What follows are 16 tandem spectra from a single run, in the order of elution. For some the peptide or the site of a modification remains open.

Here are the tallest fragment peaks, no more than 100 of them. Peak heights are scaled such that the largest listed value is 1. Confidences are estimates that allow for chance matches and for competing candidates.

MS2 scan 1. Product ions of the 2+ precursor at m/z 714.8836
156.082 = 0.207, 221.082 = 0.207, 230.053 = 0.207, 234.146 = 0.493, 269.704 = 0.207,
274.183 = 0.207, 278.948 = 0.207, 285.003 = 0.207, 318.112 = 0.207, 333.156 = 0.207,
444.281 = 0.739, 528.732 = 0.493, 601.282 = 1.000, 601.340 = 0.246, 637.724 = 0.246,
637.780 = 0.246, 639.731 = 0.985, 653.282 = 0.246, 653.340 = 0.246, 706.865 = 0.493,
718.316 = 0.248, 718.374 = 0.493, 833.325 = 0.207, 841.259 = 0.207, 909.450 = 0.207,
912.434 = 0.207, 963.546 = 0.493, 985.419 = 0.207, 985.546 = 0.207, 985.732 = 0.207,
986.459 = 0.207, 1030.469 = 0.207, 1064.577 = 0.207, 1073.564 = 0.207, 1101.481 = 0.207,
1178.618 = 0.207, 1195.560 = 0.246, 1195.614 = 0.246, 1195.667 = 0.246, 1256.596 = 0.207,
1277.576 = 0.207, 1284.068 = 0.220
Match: NLHTHDVPAPISK
Confidence in the match: 90%
Peak assignments: 234.146 y2, 444.281 y4, 718.316 b6, 1064.577 y10, 1178.618 b11-NH3, 1195.614 b11

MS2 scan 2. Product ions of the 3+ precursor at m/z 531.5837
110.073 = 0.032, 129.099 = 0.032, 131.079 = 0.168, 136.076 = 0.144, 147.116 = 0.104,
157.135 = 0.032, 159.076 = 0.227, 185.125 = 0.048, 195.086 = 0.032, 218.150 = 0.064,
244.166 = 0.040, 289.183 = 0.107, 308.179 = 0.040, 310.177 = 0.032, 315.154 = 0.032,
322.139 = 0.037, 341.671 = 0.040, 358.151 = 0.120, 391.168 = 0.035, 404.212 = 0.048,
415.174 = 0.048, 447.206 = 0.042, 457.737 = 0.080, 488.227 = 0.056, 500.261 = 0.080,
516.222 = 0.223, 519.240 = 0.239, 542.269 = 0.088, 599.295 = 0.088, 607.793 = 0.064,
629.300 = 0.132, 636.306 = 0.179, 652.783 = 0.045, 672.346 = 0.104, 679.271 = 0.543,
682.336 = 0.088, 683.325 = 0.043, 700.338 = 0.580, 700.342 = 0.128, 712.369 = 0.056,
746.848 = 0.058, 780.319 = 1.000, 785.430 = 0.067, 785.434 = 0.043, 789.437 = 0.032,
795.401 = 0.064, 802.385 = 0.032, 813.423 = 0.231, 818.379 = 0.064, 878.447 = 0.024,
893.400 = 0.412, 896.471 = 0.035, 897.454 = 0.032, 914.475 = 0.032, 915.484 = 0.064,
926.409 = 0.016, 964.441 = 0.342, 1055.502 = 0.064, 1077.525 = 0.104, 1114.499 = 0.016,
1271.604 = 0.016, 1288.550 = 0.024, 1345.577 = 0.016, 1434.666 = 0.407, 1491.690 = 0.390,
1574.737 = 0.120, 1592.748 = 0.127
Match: TGYGHIAITC(cam)DDAAK
Confidence in the match: 99%
Peak assignments: 110.073 immonium H, 131.079 a2, 136.076 immonium Y, 159.076 b2, 195.086 internal-GH, 218.150 y2, 289.183 y3, 315.154 b6²⁺, 322.139 b3, 341.671 b7-H2O²⁺, 358.151 internal-YGH, 404.212 y4, 415.174 internal-GYGH, 447.206 y8²⁺, 457.737 b9²⁺, 488.227 a5, 516.222 b5, 519.240 y5, 607.793 y11²⁺, 629.300 b6, 636.306 y12²⁺, 652.783 b12²⁺, 672.346 a7, 679.271 y6, 682.336 b7-H2O, 700.342 b7, 780.319 y7, 785.430 a8, 813.423 b8, 893.400 y8, 914.475 b9, 964.441 y9, 1077.525 y10, 1271.604 y12, 1434.666 y13, 1491.690 y14

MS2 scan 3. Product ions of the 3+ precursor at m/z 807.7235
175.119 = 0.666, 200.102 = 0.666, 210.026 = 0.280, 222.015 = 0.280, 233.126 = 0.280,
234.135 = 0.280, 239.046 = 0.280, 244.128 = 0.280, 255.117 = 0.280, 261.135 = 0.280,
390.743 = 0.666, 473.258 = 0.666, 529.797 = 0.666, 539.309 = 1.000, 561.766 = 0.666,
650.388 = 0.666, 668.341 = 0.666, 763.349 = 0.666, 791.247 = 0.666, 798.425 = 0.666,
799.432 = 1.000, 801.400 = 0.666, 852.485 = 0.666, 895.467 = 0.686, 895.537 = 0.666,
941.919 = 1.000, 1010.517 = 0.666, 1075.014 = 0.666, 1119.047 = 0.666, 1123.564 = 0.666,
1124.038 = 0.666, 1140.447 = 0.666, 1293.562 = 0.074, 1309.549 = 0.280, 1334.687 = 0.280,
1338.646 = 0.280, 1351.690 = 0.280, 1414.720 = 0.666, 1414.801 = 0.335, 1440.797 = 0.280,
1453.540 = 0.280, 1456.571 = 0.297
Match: NASTQERNDFEAYDKIHNIR
Confidence in the match: 90%
Peak assignments: 175.119 y1, 390.743 y6²⁺, 529.797 y8²⁺, 539.309 y4, 941.919 b16²⁺, 1075.014 y17²⁺, 1124.038 b19²⁺

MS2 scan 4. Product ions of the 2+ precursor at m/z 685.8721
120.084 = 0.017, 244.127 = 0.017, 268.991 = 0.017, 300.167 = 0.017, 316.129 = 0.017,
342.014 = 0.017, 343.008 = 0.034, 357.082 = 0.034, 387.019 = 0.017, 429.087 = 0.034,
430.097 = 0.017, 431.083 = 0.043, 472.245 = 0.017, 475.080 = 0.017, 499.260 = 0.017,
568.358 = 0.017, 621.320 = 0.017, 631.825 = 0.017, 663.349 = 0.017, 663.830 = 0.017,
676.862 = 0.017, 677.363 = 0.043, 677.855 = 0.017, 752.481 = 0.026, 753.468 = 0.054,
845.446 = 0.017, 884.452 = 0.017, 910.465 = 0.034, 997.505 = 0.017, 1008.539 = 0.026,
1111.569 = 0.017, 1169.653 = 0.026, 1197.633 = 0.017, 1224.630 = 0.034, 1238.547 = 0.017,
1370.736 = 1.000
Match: SNNPDRLLSNLK
Confidence in the match: 90%
Peak assignments: 316.129 b3, 499.260 b9²⁺, 676.862 parent-H2O²⁺, 677.363 parent-NH3²⁺, 910.465 b8, 997.505 b9, 1111.569 b10, 1169.653 y10, 1224.630 b11, 1370.736 parent

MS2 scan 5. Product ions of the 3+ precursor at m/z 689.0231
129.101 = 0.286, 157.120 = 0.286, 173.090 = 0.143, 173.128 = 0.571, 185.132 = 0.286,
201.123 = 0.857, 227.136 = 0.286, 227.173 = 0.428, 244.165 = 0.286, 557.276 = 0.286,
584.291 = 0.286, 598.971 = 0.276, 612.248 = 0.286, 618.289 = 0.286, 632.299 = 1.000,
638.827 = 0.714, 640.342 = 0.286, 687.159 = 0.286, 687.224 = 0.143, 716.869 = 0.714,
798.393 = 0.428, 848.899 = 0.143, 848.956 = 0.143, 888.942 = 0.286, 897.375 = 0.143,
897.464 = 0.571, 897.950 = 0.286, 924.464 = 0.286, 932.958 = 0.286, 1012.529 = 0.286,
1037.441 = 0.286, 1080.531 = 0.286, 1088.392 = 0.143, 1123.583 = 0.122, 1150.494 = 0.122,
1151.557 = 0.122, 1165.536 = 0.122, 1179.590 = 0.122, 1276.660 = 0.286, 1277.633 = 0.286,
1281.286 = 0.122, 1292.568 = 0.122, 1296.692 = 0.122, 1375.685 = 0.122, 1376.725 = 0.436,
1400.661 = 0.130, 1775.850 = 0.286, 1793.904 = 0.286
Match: SIAPTYGVPVVLHTDHC(cam)AK
Confidence in the match: 90%
Peak assignments: 129.101 y1-H2O, 173.128 a2, 201.123 b2, 244.165 a3, 612.248 y5-H2O, 638.827 y11²⁺, 716.869 y13²⁺, 798.393 y14²⁺, 888.942 y16-NH3²⁺, 897.464 y16²⁺, 924.464 b17²⁺, 932.958 y17²⁺, 1080.531 y9, 1179.590 y10, 1276.660 y11, 1793.904 y16

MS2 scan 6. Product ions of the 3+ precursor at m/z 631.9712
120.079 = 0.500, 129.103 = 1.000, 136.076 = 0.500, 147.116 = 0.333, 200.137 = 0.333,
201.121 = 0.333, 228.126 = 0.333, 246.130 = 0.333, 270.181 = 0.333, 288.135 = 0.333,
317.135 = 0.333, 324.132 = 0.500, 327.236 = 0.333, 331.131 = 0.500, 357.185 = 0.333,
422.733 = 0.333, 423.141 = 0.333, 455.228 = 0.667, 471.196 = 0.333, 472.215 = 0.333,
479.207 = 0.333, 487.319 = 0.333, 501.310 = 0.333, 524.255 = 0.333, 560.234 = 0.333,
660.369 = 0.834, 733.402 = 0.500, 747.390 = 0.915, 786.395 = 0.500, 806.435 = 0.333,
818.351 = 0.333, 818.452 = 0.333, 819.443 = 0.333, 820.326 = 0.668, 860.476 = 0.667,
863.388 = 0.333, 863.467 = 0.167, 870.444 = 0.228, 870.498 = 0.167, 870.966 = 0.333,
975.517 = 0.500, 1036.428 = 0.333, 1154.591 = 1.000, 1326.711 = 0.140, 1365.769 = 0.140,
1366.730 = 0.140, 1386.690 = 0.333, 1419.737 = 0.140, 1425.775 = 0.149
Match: DHAFYADVDLSGNTLQK
Confidence in the match: 90%
Peak assignments: 120.079 immonium F, 129.103 y1-H2O, 136.076 immonium Y, 324.132 b3, 471.196 b4, 660.369 y6, 747.390 y7, 820.326 b7, 860.476 y8, 975.517 y9

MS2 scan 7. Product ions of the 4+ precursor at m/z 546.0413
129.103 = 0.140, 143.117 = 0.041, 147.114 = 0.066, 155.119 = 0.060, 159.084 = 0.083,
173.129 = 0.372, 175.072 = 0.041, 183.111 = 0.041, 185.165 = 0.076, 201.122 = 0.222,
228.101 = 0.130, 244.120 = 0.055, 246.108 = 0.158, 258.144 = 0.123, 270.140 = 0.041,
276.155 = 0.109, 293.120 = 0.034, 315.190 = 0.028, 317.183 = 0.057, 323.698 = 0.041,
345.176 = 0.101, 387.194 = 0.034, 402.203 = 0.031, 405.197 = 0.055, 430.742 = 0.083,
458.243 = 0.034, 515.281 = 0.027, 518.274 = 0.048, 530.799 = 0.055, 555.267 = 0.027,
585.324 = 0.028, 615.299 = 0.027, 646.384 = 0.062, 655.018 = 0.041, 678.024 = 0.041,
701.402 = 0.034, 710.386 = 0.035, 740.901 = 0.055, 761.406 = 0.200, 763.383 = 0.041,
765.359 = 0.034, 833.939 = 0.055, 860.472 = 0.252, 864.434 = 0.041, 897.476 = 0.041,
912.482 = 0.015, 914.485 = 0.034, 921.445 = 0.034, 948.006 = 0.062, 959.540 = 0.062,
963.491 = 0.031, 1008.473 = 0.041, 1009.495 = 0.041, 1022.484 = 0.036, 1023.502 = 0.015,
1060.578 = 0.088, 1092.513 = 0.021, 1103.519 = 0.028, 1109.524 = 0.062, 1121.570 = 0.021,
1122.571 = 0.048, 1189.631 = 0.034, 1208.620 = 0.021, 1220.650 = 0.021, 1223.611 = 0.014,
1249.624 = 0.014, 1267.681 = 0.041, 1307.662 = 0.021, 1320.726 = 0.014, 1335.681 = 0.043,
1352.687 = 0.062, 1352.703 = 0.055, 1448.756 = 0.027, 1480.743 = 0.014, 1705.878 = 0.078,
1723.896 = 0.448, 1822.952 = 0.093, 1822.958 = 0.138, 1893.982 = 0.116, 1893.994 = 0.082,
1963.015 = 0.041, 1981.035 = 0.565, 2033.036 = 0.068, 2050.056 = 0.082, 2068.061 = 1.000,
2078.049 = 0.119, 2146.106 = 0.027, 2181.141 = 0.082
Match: LSSAVGWKYETVVDKLEEK
Confidence in the match: 99%
Peak assignments: 129.103 y1-H2O, 147.114 y1, 173.129 a2, 175.072 internal-SS, 183.111 b2-H2O, 201.122 b2, 246.108 internal-SSA, 258.144 y2-H2O, 270.140 b3-H2O, 276.155 y2, 323.698 y5²⁺, 345.176 internal-SSAV, 387.194 y3-H2O, 405.197 y3, 430.742 y7²⁺, 515.281 b6, 518.274 y4, 530.799 y9²⁺, 646.384 y5, 740.901 y12²⁺, 761.406 y6, 833.939 y13²⁺, 860.472 y7, 959.540 y8, 1009.495 b18-NH3²⁺, 1060.578 y9, 1121.570 b10, 1189.631 y10, 1335.681 y11-NH3, 1352.687 y11, 1705.878 y14-H2O, 1723.896 y14, 1822.958 y15, 1893.994 y16, 1963.015 y17-H2O, 1981.035 y17, 2050.056 y18-H2O, 2068.061 y18, 2181.141 parent

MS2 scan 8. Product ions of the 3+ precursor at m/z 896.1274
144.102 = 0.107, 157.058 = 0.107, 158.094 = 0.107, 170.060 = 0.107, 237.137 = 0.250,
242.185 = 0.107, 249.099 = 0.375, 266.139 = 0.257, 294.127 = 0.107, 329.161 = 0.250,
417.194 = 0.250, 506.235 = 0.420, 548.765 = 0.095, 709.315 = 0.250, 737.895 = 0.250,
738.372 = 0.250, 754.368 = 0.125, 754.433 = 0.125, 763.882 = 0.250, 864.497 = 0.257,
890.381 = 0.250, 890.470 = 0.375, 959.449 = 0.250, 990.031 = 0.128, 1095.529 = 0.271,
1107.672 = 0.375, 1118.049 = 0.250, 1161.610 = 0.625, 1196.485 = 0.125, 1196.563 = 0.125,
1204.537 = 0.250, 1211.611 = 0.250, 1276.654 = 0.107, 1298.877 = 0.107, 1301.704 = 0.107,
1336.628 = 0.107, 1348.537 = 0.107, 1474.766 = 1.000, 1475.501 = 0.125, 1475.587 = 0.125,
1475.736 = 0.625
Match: QHSVAGEPGIHVPTDPEALAAFSTVR
Confidence in the match: 60%
Alternative assignments: none of these 40%
Peak assignments: 158.094 y1-NH3, 237.137 internal-HV, 249.099 b2-NH3, 506.235 b5-NH3, 548.765 b11-NH3²⁺, 709.315 b7, 737.895 y14²⁺, 754.368 b15-H2O²⁺, 864.497 y8, 959.449 b10-NH3, 1095.529 b11-H2O, 1161.610 y11, 1276.654 y12, 1474.766 y14

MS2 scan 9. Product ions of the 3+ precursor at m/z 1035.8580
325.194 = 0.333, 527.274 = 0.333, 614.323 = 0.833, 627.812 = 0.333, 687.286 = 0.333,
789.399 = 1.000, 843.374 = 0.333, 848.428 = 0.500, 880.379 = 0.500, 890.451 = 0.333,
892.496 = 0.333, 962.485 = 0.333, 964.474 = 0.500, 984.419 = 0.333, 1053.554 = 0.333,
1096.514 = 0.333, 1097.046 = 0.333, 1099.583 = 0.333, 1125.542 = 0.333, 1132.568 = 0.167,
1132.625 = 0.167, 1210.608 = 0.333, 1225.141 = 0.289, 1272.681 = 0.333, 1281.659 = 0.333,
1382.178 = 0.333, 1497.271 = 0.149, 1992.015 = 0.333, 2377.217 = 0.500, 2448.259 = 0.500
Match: INDSDLANASIIVTTGPGIQYNPHPNIDR
Confidence in the match: 90%
Peak assignments: 614.323 y5, 789.399 y14²⁺, 843.374 b8, 848.428 y7, 890.451 y16²⁺, 962.485 y8, 984.419 b10-NH3, 1096.514 b11-H2O, 1125.542 y9, 1210.608 b12-NH3, 1272.681 y24-NH3²⁺, 1992.015 y18, 2377.217 y22, 2448.259 y23

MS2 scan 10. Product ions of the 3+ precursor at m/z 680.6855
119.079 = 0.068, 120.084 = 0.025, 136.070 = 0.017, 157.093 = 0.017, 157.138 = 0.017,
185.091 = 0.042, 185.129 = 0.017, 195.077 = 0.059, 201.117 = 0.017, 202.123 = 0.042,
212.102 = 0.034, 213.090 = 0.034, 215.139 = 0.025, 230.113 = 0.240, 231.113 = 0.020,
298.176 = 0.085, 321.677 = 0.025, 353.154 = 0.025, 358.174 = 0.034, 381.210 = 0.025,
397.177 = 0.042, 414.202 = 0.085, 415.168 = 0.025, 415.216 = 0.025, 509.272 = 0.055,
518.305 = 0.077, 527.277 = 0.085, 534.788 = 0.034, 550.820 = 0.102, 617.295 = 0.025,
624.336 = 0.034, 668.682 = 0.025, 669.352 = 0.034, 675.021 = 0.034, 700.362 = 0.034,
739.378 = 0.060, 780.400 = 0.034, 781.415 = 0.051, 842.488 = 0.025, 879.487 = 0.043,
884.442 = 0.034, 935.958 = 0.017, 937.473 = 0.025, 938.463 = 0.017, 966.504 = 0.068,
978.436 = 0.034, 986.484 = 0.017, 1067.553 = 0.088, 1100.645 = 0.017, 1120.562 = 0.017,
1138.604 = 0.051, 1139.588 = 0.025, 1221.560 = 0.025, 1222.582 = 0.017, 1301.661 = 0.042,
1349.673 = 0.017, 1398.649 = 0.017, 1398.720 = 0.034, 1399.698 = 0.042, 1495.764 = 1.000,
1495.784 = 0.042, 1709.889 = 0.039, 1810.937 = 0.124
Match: TQTTIPPYATSVFDGWKK
Confidence in the match: 99%
Peak assignments: 212.102 b2-H2O, 213.090 b2-NH3, 215.139 internal-TI, 230.113 b2, 358.174 internal-PPY, 414.202 b4-H2O, 518.305 y4, 527.277 b5-H2O, 617.295 internal-PPYATS, 624.336 b6-H2O, 675.021 parent-NH3³⁺, 739.378 y13-H2O²⁺, 780.400 y6, 879.487 y7, 884.442 b8-H2O, 938.463 b17-H2O²⁺, 966.504 y8, 1067.553 y9, 1120.562 y10-H2O, 1138.604 y10, 1301.661 y11, 1398.720 y12, 1495.764 y13, 1709.889 y15, 1810.937 y16

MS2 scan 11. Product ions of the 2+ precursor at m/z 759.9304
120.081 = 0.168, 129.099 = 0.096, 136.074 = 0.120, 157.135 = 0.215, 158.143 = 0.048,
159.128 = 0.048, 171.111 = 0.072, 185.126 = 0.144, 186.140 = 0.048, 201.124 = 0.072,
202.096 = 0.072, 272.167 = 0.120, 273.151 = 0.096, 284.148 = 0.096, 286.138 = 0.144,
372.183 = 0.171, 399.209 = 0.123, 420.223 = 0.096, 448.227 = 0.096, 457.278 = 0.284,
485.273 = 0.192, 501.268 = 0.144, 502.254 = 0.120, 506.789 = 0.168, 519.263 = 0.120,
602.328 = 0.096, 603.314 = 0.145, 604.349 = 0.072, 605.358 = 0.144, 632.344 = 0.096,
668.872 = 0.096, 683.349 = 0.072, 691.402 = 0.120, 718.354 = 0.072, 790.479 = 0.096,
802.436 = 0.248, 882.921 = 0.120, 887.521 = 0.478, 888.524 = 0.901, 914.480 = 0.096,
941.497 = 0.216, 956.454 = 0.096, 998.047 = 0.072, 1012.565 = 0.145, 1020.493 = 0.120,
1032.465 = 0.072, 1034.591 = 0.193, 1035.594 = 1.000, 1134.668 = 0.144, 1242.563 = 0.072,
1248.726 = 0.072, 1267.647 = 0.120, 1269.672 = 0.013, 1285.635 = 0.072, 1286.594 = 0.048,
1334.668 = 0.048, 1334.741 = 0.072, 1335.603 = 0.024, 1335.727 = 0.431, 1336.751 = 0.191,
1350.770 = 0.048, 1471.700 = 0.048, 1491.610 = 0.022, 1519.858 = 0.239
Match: AISGGVFPVSAVLSSK
Confidence in the match: 90%
Peak assignments: 120.081 immonium F, 157.135 a2, 185.126 b2, 457.278 a6, 485.273 b6, 604.349 a7, 632.344 b7, 691.402 y7, 790.479 y8, 887.521 y9, 1034.591 y10, 1334.741 y14

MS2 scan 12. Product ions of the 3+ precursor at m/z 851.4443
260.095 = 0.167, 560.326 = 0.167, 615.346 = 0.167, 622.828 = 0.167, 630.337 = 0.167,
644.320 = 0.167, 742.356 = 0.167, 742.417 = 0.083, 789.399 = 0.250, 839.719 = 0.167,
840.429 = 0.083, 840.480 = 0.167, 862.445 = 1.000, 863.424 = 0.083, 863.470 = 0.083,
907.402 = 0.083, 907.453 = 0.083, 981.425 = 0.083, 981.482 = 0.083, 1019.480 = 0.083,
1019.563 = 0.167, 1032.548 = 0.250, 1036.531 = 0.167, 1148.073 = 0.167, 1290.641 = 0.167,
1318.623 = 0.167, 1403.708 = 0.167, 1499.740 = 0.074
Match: KNPPHDSLFILGSNGLPEINFSR
Confidence in the match: 90%
Peak assignments: 789.399 b15²⁺, 862.445 y7, 1019.480 b9-NH3, 1032.548 y9, 1036.531 b9, 1290.641 y12, 1403.708 y13

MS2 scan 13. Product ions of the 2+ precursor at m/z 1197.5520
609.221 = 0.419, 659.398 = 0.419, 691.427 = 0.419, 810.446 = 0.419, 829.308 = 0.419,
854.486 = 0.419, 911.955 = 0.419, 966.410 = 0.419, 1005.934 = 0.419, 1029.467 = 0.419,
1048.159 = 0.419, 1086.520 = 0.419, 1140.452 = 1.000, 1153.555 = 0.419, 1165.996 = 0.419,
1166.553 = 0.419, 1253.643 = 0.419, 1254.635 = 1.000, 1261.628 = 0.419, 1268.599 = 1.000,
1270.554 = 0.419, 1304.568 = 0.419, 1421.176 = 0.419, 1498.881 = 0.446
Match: DPTQEDPEEVEAAEYGLNFIK
Confidence in the match: 60%
Alternative assignments: none of these 40%
Peak assignments: 691.427 y6, 854.486 y7, 1140.452 b10, 1254.635 y11

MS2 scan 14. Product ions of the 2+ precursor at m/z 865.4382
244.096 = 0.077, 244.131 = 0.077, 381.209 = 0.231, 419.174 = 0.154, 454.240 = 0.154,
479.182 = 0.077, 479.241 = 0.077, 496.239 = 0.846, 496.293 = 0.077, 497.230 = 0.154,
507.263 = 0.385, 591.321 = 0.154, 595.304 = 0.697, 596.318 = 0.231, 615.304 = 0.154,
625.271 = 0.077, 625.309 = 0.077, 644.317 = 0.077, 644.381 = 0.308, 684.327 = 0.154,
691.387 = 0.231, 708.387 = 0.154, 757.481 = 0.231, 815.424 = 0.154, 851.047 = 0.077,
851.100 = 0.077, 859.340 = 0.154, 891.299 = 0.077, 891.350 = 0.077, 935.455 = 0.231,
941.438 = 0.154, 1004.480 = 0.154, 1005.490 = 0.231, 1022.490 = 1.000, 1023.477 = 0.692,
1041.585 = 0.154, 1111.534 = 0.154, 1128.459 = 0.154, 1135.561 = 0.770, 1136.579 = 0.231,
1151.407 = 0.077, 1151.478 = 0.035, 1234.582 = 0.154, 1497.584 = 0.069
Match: (pyro)-QVGLDVISDEAITQMK
Confidence in the match: 90%
Peak assignments: 381.209 b4, 496.239 b5, 507.263 y4, 595.304 b6, 691.387 y6, 708.387 b7, 935.455 y8, 1004.480 y9-H2O, 1022.490 y9, 1135.561 y10

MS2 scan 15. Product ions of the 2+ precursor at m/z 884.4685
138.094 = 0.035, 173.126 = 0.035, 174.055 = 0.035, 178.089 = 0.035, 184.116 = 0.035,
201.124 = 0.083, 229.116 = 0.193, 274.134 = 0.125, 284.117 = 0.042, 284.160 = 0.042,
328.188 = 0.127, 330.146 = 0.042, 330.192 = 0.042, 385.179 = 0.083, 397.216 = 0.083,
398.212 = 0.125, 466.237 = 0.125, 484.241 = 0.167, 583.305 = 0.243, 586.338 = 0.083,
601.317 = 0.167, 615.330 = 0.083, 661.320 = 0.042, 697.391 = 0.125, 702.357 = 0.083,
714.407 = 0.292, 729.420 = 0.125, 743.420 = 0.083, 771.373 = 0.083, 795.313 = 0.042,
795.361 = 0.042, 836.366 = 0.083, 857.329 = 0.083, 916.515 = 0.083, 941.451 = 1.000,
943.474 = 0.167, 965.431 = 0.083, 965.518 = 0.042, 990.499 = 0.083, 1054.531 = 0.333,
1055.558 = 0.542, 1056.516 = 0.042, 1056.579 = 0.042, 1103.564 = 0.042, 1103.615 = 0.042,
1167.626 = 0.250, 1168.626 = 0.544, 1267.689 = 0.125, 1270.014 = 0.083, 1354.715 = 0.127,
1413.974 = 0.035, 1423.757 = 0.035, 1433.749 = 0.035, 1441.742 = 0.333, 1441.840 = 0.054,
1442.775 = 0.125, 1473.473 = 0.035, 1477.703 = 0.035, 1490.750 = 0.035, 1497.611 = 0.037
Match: EVVSSVLLPWYNSFK
Confidence in the match: 90%
Peak assignments: 201.124 a2, 229.116 b2, 328.188 b3, 397.216 b4-H2O, 484.241 b5-H2O, 583.305 b6-H2O, 601.317 b6, 714.407 b7, 941.451 y7, 1054.531 y8, 1167.626 y9

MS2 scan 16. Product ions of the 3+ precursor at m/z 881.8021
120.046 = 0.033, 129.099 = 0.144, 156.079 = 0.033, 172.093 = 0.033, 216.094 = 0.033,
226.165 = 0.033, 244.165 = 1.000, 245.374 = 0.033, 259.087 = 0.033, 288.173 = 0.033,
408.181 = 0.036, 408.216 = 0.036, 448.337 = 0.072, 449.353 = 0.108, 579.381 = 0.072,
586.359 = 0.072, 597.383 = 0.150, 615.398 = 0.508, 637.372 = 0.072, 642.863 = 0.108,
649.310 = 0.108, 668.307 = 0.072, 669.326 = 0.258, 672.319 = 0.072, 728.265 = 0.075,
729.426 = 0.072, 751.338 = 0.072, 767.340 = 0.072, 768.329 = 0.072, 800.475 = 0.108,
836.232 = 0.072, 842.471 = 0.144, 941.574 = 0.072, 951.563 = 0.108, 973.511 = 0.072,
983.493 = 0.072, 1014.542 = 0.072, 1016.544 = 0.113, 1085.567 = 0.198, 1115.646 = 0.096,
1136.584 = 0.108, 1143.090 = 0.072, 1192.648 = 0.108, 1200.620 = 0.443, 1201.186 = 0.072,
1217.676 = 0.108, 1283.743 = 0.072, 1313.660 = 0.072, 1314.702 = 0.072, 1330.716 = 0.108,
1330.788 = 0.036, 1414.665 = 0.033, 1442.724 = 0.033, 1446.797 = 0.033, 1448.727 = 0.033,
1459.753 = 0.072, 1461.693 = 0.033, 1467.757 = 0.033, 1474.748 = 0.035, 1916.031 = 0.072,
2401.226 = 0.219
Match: MKIQDIINEVENTVSETIKVDPK
Confidence in the match: 99%
Peak assignments: 244.165 y2, 586.359 y5, 800.475 y7, 842.471 b7, 1014.542 y18²⁺, 1016.544 y9, 1085.567 b9, 1115.646 y10, 1143.090 b20²⁺, 1192.648 y21²⁺, 1200.620 b21²⁺, 1313.660 b11, 1330.716 y12, 1442.724 y13-NH3, 1459.753 y13

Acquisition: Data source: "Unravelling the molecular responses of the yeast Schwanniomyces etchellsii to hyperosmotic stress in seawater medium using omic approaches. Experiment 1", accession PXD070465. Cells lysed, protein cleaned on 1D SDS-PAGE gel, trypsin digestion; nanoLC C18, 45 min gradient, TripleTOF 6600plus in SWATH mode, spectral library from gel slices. Proteins were proteolysed with trypsin. Measured on TripleTOF 6600+.